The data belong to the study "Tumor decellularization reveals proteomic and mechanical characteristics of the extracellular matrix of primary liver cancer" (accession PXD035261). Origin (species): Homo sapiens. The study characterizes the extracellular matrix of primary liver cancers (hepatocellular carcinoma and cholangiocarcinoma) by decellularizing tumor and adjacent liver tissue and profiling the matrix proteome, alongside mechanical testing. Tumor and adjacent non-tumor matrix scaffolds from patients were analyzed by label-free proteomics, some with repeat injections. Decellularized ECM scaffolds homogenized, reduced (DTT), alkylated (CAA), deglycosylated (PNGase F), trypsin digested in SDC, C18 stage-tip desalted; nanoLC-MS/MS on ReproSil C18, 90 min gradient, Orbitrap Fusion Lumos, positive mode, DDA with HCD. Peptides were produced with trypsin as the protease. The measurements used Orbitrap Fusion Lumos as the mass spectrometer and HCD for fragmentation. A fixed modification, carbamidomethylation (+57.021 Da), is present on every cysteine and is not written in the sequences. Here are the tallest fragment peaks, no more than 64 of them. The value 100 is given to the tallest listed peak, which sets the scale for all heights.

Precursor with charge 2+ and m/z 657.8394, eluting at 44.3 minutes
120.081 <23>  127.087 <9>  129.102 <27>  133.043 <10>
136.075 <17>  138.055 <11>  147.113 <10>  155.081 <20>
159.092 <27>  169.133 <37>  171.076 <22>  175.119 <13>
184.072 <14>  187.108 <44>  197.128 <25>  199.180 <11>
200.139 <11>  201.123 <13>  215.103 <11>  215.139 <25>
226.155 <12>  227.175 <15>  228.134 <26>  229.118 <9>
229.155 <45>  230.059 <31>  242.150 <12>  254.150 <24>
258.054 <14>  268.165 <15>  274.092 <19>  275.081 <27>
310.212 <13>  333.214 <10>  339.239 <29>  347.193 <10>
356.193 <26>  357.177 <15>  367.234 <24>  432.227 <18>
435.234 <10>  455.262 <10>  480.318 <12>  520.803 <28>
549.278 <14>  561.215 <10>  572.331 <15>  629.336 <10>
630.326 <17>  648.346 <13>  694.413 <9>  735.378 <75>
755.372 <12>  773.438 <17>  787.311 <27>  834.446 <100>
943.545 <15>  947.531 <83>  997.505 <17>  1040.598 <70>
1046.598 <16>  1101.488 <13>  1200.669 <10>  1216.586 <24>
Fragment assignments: y(1)-H2O+ = 129.102 | a(1)+ = 133.043 | y(1)+ = 147.113 | b(2)-NH3+ = 258.054 | b(2)+ = 275.081 | y(3)+ = 347.193 | y(10)++ = 520.803 | y(7)+ = 773.438 | y(9)+ = 943.545 | y(10)+ = 1040.598
Best candidate: CNPGLAELIAEK
Confidence: 0.80